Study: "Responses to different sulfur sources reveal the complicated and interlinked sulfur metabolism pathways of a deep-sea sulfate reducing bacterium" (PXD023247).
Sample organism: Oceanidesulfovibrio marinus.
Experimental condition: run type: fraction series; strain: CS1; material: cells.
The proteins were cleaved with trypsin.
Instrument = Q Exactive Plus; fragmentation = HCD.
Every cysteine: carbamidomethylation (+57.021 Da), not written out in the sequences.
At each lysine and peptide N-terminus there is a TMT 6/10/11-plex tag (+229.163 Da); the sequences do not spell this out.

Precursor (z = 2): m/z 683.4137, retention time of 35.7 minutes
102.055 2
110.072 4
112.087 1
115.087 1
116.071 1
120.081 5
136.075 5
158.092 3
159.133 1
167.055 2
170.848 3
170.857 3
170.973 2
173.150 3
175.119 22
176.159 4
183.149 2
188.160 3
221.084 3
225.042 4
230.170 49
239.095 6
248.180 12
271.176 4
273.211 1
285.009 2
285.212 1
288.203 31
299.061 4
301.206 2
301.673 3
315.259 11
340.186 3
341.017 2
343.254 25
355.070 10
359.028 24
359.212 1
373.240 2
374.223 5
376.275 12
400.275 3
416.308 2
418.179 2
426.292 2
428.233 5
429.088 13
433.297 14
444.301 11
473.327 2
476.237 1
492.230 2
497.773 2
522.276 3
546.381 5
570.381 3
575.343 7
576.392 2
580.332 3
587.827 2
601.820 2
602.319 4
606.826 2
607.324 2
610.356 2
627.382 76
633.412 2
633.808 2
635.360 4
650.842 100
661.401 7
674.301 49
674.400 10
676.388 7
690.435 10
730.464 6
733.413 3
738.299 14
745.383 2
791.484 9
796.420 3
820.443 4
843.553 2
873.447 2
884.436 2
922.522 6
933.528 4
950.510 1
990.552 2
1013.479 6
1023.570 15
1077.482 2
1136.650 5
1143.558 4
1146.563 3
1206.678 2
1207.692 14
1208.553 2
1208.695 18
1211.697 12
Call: LTMTGSLGK (confidence 0.99)
Mods: only the fixed ones | Chemical formula: C54[13C]8H110N12[15N]2O17S | Precursor error: +1.9 ppm | Explained intensity: 27% | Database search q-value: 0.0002 | Order taken from the database: none
Fragment annotation: {"cleaved tag": 230.170, "b1": 343.254, "y8": 1023.570, "y2": 433.297, "y1": 376.275, "a1": 315.259, "b2": 444.301, "parent-H2O++": 674.400, "y5": 690.435, "y6": 791.484, "b3": 575.343, "b4": 676.388, "y7": 922.522, "y3": 546.381, "b7": 933.528, "b6": 820.443, "b5": 733.413, "y4": 633.412, "b2-H2O": 426.292, "b8": 990.552, "a2": 416.308}
Looks chimeric with: M(+15.99)DMDPLELR (2+), giving y1 175.119, y2 288.203, b2 492.230, y5 627.382, b4 738.299, y7 873.447, b7 1077.482